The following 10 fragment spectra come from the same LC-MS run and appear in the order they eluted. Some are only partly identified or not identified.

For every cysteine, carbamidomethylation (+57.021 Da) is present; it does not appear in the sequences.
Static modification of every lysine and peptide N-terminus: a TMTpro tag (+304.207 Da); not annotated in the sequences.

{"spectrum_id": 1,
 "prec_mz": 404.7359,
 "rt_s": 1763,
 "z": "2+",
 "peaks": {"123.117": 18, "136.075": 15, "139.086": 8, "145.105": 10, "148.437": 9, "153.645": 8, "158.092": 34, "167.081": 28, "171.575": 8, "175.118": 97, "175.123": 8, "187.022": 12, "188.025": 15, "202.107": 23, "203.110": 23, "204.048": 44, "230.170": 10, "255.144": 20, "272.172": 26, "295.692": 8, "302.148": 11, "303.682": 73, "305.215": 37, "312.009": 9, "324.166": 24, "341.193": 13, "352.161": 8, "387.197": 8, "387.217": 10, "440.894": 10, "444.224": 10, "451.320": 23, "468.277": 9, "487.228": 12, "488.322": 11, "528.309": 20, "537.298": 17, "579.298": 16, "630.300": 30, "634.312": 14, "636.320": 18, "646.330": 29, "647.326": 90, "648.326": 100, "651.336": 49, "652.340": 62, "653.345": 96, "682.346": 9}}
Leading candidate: no peptide assigned

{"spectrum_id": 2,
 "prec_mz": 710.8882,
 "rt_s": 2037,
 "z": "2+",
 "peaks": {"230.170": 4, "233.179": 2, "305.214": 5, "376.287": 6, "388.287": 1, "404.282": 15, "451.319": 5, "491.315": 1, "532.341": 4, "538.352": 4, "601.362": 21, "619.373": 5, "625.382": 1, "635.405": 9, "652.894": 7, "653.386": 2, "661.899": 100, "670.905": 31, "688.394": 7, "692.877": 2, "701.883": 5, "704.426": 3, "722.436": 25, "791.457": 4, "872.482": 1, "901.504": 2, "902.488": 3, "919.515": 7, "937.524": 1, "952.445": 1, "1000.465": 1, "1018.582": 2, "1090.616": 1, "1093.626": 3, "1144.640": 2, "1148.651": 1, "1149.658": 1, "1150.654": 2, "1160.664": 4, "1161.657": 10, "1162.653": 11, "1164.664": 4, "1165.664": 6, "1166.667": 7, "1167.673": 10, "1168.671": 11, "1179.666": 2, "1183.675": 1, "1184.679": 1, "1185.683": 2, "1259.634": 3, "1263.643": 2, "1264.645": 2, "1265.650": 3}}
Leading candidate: VQS(ph)PSSK (prob. 0.95)
Modifications: phosphorylation on S3; Calculated mass: 1419.7620 Da
Ions assigned:
ion	m/z
whole tag	305.214
a1	376.287
b1	404.282
y1	451.319
b2	532.341
y2	538.352
b3-H3PO4	601.362
y3	625.382
prec-H3PO4^2+	661.899
prec-H2O^2+	701.883
y4-H2O	704.426
y4	722.436
y5-H3PO4	791.457
b6-H3PO4	872.482
y6-H3PO4	919.515
b6-H2O	952.445
y6-NH3	1000.465

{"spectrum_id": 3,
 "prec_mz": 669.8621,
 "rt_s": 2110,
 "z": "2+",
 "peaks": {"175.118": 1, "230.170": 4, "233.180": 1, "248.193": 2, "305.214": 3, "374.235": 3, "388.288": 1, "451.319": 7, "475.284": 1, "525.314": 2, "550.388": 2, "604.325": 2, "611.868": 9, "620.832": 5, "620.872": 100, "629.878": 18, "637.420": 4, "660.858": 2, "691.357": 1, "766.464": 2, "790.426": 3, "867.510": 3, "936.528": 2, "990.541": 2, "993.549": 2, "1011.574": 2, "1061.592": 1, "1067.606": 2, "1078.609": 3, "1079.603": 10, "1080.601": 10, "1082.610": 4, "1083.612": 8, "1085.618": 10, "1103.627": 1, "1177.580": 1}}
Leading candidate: no peptide assigned

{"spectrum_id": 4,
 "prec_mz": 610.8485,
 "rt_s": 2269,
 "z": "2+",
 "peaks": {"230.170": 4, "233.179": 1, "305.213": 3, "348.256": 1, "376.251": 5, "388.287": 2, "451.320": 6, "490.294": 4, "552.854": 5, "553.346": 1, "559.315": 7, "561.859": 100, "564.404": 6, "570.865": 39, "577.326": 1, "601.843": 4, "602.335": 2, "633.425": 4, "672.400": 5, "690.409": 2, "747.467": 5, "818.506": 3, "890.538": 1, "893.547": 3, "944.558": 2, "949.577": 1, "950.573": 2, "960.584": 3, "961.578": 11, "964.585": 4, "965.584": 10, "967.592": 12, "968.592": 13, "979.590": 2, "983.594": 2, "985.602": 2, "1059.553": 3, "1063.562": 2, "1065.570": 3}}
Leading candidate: no reliable match

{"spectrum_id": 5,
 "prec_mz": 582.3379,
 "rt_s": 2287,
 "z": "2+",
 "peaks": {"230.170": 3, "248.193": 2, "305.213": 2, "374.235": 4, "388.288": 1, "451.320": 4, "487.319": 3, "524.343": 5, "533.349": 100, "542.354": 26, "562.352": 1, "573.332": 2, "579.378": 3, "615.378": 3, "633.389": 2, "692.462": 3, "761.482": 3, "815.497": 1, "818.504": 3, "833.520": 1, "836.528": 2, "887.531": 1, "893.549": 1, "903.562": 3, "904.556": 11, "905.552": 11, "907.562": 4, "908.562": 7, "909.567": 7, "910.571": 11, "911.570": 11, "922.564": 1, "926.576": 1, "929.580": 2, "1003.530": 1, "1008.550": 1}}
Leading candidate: no confident match

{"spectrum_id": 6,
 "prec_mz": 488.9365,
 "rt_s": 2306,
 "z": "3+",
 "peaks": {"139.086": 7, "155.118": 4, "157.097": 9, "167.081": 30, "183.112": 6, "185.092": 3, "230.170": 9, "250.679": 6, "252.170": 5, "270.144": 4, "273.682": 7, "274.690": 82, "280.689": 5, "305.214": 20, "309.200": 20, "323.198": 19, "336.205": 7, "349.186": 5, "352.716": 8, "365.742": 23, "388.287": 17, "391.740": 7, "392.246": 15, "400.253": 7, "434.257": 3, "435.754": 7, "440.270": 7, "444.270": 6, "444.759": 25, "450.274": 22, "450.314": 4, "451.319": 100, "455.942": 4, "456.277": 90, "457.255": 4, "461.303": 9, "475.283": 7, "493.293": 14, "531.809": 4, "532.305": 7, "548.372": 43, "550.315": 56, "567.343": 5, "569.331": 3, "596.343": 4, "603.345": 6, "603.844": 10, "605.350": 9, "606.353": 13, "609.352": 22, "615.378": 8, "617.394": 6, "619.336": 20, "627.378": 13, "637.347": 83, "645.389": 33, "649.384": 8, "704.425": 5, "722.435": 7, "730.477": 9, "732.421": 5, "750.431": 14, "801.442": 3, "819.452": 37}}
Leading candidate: SISGTS(ph)PK (prob. 0.98)
Modifications: phosphorylation on S6; Calculated mass: 1463.7882 Da
Ions assigned:
ion	m/z
y2^2+	274.690
whole tag	305.214
y3-H3PO4^2+	309.200
y3-H2O^2+	349.186
b1	392.246
y1	451.319
prec-H3PO4^3+	456.277
y2	548.372
y3-H3PO4	617.394
b4	649.384
a5	722.435
b5-H2O	732.421
b5	750.431
b6-H3PO4	819.452

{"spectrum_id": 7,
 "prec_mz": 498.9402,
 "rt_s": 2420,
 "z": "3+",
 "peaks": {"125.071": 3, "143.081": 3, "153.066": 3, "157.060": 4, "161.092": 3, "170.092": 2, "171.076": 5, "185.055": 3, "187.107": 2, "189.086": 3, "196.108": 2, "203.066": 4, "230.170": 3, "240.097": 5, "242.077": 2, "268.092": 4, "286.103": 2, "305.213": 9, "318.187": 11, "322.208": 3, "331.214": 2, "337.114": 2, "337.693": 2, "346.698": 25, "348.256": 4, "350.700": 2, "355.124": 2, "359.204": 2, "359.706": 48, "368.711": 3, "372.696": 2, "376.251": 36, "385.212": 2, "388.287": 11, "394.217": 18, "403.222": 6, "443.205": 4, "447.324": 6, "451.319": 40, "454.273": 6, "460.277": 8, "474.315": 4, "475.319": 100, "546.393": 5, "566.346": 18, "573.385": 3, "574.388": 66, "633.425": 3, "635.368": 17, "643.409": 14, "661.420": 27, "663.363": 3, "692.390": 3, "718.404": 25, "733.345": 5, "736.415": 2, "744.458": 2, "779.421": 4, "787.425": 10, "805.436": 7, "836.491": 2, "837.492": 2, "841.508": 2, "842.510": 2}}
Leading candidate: AVVSTS(ph)DK (prob. 0.99)
Modifications: phosphorylation on S6; Calculated mass: 1493.7988 Da
Ions assigned:
ion	m/z
int. ST-CO	161.092
int. ST-H2O	171.076
int. VS	187.107
int. ST	189.086
whole tag	305.213
y3-H3PO4^2+	318.187
a1	348.256
y4-H3PO4^2+	368.711
b1	376.251
a2	447.324
y1	451.319
b2	475.319
a3	546.393
y2	566.346
b3	574.388
a4	633.425
y3-H3PO4	635.368
b4-H2O	643.409
b4	661.420
y3	733.345
y4-H3PO4	736.415
b5-H2O	744.458

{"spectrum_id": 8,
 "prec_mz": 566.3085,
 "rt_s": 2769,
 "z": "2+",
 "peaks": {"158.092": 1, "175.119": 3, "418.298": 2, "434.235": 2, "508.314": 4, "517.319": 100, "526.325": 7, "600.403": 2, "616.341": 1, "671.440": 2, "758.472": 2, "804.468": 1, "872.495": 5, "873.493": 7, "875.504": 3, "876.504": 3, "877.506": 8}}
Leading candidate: LLS(ph)ASTR (prob. 0.45); else something else (prob. 0.55)
Ions assigned:
ion	m/z
y1-NH3	158.092
y1	175.119
b1	418.298
y4	434.235
prec-H3PO4^2+	517.319
b3-H3PO4	600.403
y6-H3PO4	616.341
b4-H3PO4	671.440
b5-H3PO4	758.472

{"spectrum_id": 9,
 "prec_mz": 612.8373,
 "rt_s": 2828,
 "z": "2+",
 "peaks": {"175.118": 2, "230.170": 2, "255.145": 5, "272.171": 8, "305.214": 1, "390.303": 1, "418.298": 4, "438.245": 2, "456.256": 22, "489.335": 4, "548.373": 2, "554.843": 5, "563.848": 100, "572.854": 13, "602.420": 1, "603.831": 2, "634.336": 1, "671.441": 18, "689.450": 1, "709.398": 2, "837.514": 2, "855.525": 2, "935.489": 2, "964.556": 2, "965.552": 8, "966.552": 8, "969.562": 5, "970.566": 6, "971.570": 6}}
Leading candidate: LALS(ph)PSPR (prob. 0.80); else LALSPS(ph)PR (prob. 0.10)
These differ only in where the modification sits.
Ions assigned (best match):
ion	m/z
y1	175.118
y2-NH3	255.145
y2	272.171
whole tag	305.214
a1	390.303
b1	418.298
y4-H2O	438.245
y4	456.256
b2	489.335
prec-H3PO4^2+	563.848
b3	602.420
prec-H2O^2+	603.831
b4-H3PO4	671.441
y7-H3PO4	709.398
b6-H3PO4	855.525
b6-H2O	935.489

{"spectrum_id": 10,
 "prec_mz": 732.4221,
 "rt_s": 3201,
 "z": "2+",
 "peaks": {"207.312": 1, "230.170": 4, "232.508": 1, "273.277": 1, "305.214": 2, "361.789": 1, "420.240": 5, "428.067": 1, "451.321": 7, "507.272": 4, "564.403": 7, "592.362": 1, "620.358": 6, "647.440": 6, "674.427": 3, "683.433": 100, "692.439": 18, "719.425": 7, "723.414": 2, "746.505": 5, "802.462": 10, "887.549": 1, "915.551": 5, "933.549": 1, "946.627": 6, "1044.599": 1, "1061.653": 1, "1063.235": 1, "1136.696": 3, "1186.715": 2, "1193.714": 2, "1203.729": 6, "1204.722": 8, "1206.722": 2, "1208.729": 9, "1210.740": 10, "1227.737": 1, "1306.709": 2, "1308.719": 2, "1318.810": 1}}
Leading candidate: DSLVT(ph)LK (prob. 0.90)
Modifications: phosphorylation on T5; Calculated mass: 1462.8293 Da
Ions assigned:
ion	m/z
whole tag	305.214
b1	420.240
y1	451.321
b2	507.272
y2	564.403
a3	592.362
b3	620.358
y3-H3PO4	647.440
prec-H3PO4^2+	683.433
b4	719.425
prec-H2O^2+	723.414
y4-H3PO4	746.505
b5-H3PO4	802.462
b6-H3PO4	915.551
y6-H3PO4	946.627
y6	1044.599

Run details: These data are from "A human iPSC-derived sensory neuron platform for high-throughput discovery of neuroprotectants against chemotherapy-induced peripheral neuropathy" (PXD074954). Source species: Homo sapiens. Sample details: run type: fraction series; extract: Fe-NTA phosphopeptide enrichment; fraction: 24. Peptides were generated by digestion with trypsin. Spectra were recorded on Orbitrap Ascend using HCD fragmentation.